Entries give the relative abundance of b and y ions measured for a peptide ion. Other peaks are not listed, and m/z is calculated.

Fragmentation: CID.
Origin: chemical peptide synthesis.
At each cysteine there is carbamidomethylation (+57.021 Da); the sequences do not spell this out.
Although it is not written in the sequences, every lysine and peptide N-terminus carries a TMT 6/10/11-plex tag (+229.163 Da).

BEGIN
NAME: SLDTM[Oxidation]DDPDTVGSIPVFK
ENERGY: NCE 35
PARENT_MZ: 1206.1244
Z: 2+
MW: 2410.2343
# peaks
- 376.276;5% y1
- 430.286;2% b2
- 523.344;15% y2
- 545.313;28% b3
- 622.413;1% y3
- 646.361;3% b4
- 719.465;100% y4
- 793.396;2% b5
- 832.549;8% y5
- 908.423;26% b6
- 919.581;7% y6
- 976.603;33% y7
- 1023.450;76% b7
- 1075.671;7% y8
- 1120.503;1% b8
- 1176.719;38% y9
- 1235.530;18% b9
- 1291.746;2% y10
- 1336.578;2% b10
- 1388.799;99% y11
- 1435.646;10% b11
- 1492.667;2% b12
- 1503.826;23% y12
- 1579.699;4% b13
- 1618.853;2% y13
- 1692.784;16% b14
- 1765.888;1% y14
- 1866.936;7% y15
- 1888.905;2% b16
END

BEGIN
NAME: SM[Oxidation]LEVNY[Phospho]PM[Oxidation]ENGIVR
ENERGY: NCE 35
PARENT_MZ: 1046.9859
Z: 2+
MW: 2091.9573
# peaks
- 317.202;7% b1
- 387.271;3% y3
- 417.711;1% y7^2
- 444.293;20% y4
- 464.238;21% b2
- 558.336;61% y5
- 577.322;24% b3
- 587.752;3% y9^2
- 644.773;4% y10^2
- 687.378;18% y6
- 706.364;64% b4
- 758.829;4% y12^2
- 805.433;54% b5
- 815.371;4% y13^2
- 834.414;3% y7
- 888.888;3% y14^2
- 919.476;49% b6
- 931.467;100% y8
- 1162.505;91% b7
- 1174.496;35% y9
- 1259.558;3% b8
- 1288.539;60% y10
- 1387.608;59% y11
- 1406.594;6% b9
- 1516.650;15% y12
- 1535.636;17% b10
- 1629.734;16% y13
- 1649.679;10% b11
- 1706.700;3% b12
- 1776.770;4% y14
- 1819.785;8% b13
- 1918.853;22% b14
END

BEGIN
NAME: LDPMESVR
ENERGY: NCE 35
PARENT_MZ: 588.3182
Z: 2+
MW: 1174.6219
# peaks
- 175.119;2% y1
- 343.254;5% b1
- 361.219;11% y3
- 458.281;100% b2
- 555.334;3% b3
- 686.374;3% b4
- 718.355;98% y6
- 815.417;12% b5
- 833.382;4% y7
- 902.449;4% b6
- 1001.518;4% b7
END

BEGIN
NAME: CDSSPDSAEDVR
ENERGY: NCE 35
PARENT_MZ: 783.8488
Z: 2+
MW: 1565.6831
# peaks
- 274.187;63% y2
- 389.214;5% y3
- 390.201;7% b1
- 505.228;37% b2
- 531.739;2% y10^2
- 589.294;3% y5
- 592.260;8% b3
- 676.326;59% y6
- 679.292;15% b4
- 776.345;29% b5
- 888.406;8% y8
- 891.372;60% b6
- 975.438;5% y9
- 978.404;2% b7
- 1049.441;3% b8
- 1062.470;31% y10
- 1177.497;5% y11
- 1178.483;11% b9
- 1293.510;100% b10
- 1392.579;8% b11
END

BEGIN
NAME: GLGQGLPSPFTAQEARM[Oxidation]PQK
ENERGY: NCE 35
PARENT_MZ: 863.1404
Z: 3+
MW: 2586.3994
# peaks
- 601.387;33% y3
- 755.461;100% b6
- 916.980;100% y14^2
- 920.499;33% b16^2
- 1183.667;100% b10
END

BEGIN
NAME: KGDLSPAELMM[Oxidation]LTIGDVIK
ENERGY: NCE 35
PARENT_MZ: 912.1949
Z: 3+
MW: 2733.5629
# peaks
- 376.276;18% y1
- 380.242;4% b3^2
- 380.742;1% y5^2
- 480.300;2% b5^2
- 489.360;22% y2
- 564.345;3% b7^2
- 587.428;2% b1
- 588.428;22% y3
- 617.868;1% y9^2
- 628.866;16% b8^2
- 683.388;1% y10^2
- 685.408;24% b9^2
- 703.455;19% y4
- 750.928;30% b10^2
- 759.477;12% b3
- 760.477;100% y5
- 824.446;58% b11^2
- 839.970;2% y13^2
- 872.561;7% b4
- 873.561;31% y6
- 880.988;71% b12^2
- 888.496;3% y14^2
- 931.512;16% b13^2
- 932.012;20% y15^2
- 959.593;8% b5
- 974.608;31% y7
- 988.554;19% y16^2
- 1016.565;29% b15^2
- 1074.578;29% y18^2
- 1087.692;11% y8
- 1123.612;43% b17^2
- 1127.682;3% b7
- 1180.155;33% b18^2
- 1234.728;6% y9
- 1256.725;6% b8
- 1365.768;2% y10
- 1369.809;4% b9
- 1478.852;1% y11
- 1500.850;4% b10
END

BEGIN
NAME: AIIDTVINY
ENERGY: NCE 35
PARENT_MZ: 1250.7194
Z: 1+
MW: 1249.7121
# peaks
- 414.291;12% b2
- 527.375;14% b3
- 642.402;72% b4
- 743.450;47% b5
- 842.518;94% b6
- 955.603;100% b7
- 1069.646;61% b8
END

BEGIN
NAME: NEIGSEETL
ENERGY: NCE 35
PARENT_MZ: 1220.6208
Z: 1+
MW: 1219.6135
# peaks
- 344.213;3% b1
- 473.256;37% b2
- 586.340;39% b3
- 643.361;19% b4
- 730.393;24% b5
- 748.372;2% y7
- 859.436;60% b6
- 988.478;100% b7
- 1089.526;62% b8
END

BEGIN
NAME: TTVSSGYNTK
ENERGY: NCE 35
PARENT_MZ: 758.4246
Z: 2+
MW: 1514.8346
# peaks
- 331.218;23% b1
- 376.276;40% y1
- 432.266;35% b2
- 477.323;21% y2
- 493.261;2% y7^2
- 531.334;44% b3
- 542.795;4% y8^2
- 591.366;25% y3
- 618.366;30% b4
- 705.398;28% b5
- 762.419;5% b6
- 811.451;37% y5
- 898.483;46% y6
- 925.483;19% b7
- 985.515;100% y7
- 1039.526;19% b8
- 1084.584;35% y8
- 1140.573;21% b9
- 1185.631;40% y9
END

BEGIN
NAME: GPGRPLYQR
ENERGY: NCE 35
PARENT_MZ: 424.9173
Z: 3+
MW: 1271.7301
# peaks
- 175.119;22% y1
- 287.192;13% b1
- 290.166;3% y4^2
- 299.187;100% b4^2
- 303.178;6% y2
- 338.692;15% y5^2
- 347.714;4% b5^2
- 384.244;3% b2
- 404.256;34% b6^2
- 416.743;19% y6^2
- 441.266;37% b3
- 445.254;3% y7^2
- 466.241;31% y3
- 485.787;43% b7^2
- 493.780;20% y8^2
- 549.817;74% b8^2
- 579.325;12% y4
- 597.367;3% b4
- 676.378;88% y5
- 694.420;1% b5
END

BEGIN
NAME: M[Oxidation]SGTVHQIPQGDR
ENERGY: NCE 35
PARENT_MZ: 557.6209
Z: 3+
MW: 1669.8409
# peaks
- 175.119;14% y1
- 286.643;7% y5^2
- 347.167;3% y3
- 407.214;3% y7^2
- 429.721;28% b6^2
- 464.238;3% b2
- 475.226;5% y4
- 475.744;19% y8^2
- 493.750;100% b7^2
- 521.259;20% b3
- 525.278;8% y9^2
- 550.292;28% b8^2
- 572.279;85% y5
- 575.802;1% y10^2
- 604.313;3% y11^2
- 622.307;4% b4
- 662.848;3% b10^2
- 685.363;26% y6
- 691.358;3% b11^2
- 721.375;28% b5
- 748.872;18% b12^2
- 813.421;16% y7
- 858.434;7% b6
- 950.480;1% y8
- 1099.577;3% b8
END